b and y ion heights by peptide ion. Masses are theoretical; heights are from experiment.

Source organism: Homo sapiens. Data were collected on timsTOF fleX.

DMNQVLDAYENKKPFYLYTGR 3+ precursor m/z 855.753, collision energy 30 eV
```text
#1 Mz 361.1176 Int 1.000 [b3]
#2 Mz 489.1762 Int 0.567 [b4]
#3 Mz 588.2446 Int 0.422 [b5]
#4 Mz 609.3355 Int 0.556 [y5]
#5 Mz 701.3287 Int 0.811 [b6]
#6 Mz 758.4014 Int 0.967 [y12++]
#7 Mz 887.3928 Int 0.500 [b8]
#8 Mz 989.5071 Int 0.867 [y16++]
#9 Mz 1016.5200 Int 0.767 [y8]
#10 Mz 1039.0413 Int 0.489 [y17++]
#11 Mz 1103.0706 Int 0.911 [y18++]
#12 Mz 1160.0920 Int 0.556 [y19++]
```

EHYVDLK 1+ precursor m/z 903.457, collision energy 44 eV
```text
#1 Mz 474.2922 Int 1.000 [y4]
#2 Mz 529.2405 Int 0.455 [b4]
#3 Mz 637.3555 Int 0.744 [y5]
#4 Mz 644.2675 Int 0.604 [b5]
#5 Mz 757.3515 Int 0.347 [b6]
```

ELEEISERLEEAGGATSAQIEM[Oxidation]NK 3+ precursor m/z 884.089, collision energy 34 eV
```text
#1 Mz 408.1911 Int 0.490 [y3]
#2 Mz 519.2502 Int 0.234 [y9++]
#3 Mz 537.2337 Int 1.000 [y4]
#4 Mz 611.7903 Int 0.455 [y12++]
#5 Mz 614.3032 Int 0.848 [b5]
#6 Mz 647.3088 Int 0.593 [y13++]
#7 Mz 650.3178 Int 0.159 [y5]
#8 Mz 679.3277 Int 0.917 [b11++]
#9 Mz 701.3352 Int 0.359 [b6]
#10 Mz 711.8301 Int 0.407 [y14++]
#11 Mz 714.8463 Int 0.483 [b12++]
#12 Mz 743.3570 Int 0.435 [b13++]
#13 Mz 771.8677 Int 0.407 [b14++]
#14 Mz 778.3763 Int 0.345 [y6]
#15 Mz 807.3863 Int 0.559 [b15++]
#16 Mz 849.4135 Int 0.903 [y7]
#17 Mz 857.9102 Int 0.365 [b16++]
#18 Mz 901.4261 Int 0.317 [b17++]
#19 Mz 936.4455 Int 0.600 [y8]
#20 Mz 936.9447 Int 0.469 [b18++]
#21 Mz 986.4789 Int 0.159 [b8]
#22 Mz 1018.9813 Int 0.372 [y19++]
#23 Mz 1037.4932 Int 0.379 [y9]
#24 Mz 1057.5160 Int 0.414 [b20++]
#25 Mz 1108.5303 Int 0.069 [y10]
#26 Mz 1122.0374 Int 0.490 [b21++]
#27 Mz 1165.5518 Int 0.303 [y11]
#28 Mz 1204.5659 Int 0.324 [y22++]
#29 Mz 1222.5732 Int 0.062 [y12]
#30 Mz 1228.6056 Int 0.228 [b10]
#31 Mz 1357.6482 Int 0.234 [b11]
```

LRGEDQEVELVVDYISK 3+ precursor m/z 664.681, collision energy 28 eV
```text
#1 Mz 234.1448 Int 0.529 [y2]
#2 Mz 270.1924 Int 0.184 [b2]
#3 Mz 347.2289 Int 0.512 [y3]
#4 Mz 414.6960 Int 0.529 [b7++]
#5 Mz 456.2565 Int 0.293 [b4]
#6 Mz 464.2302 Int 0.529 [b8++]
#7 Mz 468.7737 Int 0.598 [y8++]
#8 Mz 510.2922 Int 0.351 [y4]
#9 Mz 528.7515 Int 0.529 [b9++]
#10 Mz 571.2834 Int 0.218 [b5]
#11 Mz 582.8292 Int 0.276 [y10++]
#12 Mz 585.2935 Int 1.000 [b10++]
#13 Mz 625.3192 Int 0.333 [y5]
#14 Mz 634.8277 Int 0.535 [b11++]
#15 Mz 647.3505 Int 0.351 [y11++]
#16 Mz 684.3619 Int 0.512 [b12++]
#17 Mz 699.3420 Int 0.517 [b6]
#18 Mz 724.3876 Int 0.655 [y6]
#19 Mz 741.8754 Int 0.489 [b13++]
#20 Mz 823.4560 Int 0.759 [y7]
#21 Mz 828.3846 Int 0.965 [b7]
#22 Mz 927.4531 Int 0.552 [b8]
#23 Mz 936.5400 Int 0.799 [y8]
#24 Mz 1056.4956 Int 0.782 [b9]
#25 Mz 1065.5826 Int 0.419 [y9]
#26 Mz 1164.6511 Int 0.305 [y10]
#27 Mz 1169.5797 Int 0.379 [b10]
#28 Mz 1268.6481 Int 0.052 [b11]
#29 Mz 1293.6936 Int 0.218 [y11]
```

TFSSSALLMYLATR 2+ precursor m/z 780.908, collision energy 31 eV
```text
#1 Mz 249.1234 Int 0.651 [b2]
#2 Mz 276.1666 Int 0.722 [y2]
#3 Mz 347.2037 Int 0.492 [y3]
#4 Mz 460.2878 Int 1.000 [y4]
#5 Mz 510.2195 Int 0.357 [b5]
#6 Mz 581.2566 Int 0.452 [b6]
#7 Mz 623.3511 Int 0.286 [y5]
#8 Mz 694.3406 Int 0.833 [b7]
#9 Mz 754.3916 Int 0.611 [y6]
#10 Mz 807.4247 Int 0.341 [b8]
#11 Mz 867.4757 Int 0.476 [y7]
#12 Mz 938.4652 Int 0.230 [b9]
#13 Mz 980.5598 Int 0.428 [y8]
#14 Mz 1101.5286 Int 0.230 [b10]
#15 Mz 1138.6289 Int 0.246 [y10]
#16 Mz 1214.6125 Int 0.182 [b11]
#17 Mz 1312.6930 Int 0.460 [y12]
```